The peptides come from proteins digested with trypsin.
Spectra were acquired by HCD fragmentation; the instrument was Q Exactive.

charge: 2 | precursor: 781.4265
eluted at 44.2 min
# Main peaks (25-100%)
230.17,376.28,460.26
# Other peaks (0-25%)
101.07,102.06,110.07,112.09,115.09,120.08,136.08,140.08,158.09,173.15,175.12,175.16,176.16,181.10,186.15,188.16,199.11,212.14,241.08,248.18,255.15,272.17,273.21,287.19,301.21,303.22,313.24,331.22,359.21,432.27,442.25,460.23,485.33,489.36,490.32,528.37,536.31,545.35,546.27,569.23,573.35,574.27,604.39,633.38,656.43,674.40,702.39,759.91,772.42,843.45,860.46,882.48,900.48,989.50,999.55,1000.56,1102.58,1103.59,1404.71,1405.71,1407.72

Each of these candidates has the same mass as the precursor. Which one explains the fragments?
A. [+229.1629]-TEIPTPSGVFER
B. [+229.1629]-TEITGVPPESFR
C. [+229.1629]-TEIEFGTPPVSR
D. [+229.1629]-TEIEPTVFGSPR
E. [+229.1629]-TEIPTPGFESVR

Option D.

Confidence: confident, 99%
Peaks accounted for:
Imm-E 102.06
Imm-R-NH3 112.09
Imm-F 120.08
y1-NH3 158.09
y1 175.12
int. PT-H2O 181.10
int. PT 199.11
intact tag 230.17
y2-NH3 255.15
y2 272.17
a1 303.22
b1 331.22
a2 432.27
b2-H2O 442.25
b2 460.26
a3 545.35
y5-NH3 546.27
b3 573.35
a4 674.40
b4 702.39
prec-H2O++ 772.42
y8 860.46
b6-H2O 882.48
b6 900.48
y9 989.50
b7 999.55
y10 1102.58